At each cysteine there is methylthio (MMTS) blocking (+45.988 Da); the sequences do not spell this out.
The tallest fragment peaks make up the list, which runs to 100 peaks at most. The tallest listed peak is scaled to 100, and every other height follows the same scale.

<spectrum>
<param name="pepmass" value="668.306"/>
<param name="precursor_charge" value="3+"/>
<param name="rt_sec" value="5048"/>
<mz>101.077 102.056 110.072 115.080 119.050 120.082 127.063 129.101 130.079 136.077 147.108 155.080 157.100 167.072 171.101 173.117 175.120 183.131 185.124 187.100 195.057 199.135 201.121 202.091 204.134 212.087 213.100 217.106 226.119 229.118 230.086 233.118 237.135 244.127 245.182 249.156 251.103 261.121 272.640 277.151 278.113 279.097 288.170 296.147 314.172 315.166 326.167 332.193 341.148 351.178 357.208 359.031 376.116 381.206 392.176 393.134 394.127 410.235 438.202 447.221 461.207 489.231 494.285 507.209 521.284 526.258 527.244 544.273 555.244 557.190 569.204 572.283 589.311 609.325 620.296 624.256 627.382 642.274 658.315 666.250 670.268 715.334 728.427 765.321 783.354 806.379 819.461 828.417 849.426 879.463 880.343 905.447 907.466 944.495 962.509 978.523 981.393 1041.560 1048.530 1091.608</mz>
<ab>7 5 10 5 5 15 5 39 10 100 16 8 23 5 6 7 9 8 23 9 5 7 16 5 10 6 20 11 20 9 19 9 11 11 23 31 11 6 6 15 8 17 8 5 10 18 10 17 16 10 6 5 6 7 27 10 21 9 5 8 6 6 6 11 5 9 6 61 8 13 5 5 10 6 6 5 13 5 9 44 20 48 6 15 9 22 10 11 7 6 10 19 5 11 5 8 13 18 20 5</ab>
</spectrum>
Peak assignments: 136.077 [Y immonium] | 544.273 [y5] | 715.334 [y7] | 129.101 [y1-H2O] | 249.156 [a2] | 392.176 [b3] | 806.379 [y14^2] | 670.268 [b5] | 315.166 [y3-NH3] | 332.193 [y3] | 277.151 [b2] | 557.190 [internal-YDYD] | 507.209 [internal-DYDI] | 828.417 [y8] | 204.134 [y2] | 658.315 [y6] | 783.354 [b6] | 526.258 [y5-H2O] | 447.221 [y4] | 555.244 [b4] | 272.640 [y5^2] | 527.244 [y5-NH3] | 642.274 [a5]
Rank 1: IYDYDIYNDLGNPDQGK, probability 99%
Share of listed intensity explained: 39%
Bonds covered: 12 of 16
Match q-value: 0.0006

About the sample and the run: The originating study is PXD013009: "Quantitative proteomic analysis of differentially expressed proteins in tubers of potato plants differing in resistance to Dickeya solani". The sample derives from Solanum tuberosum. Conditions of this sample: material: tuber tissue. Proteolysis: trypsin. Analysis was carried out on Q Exactive.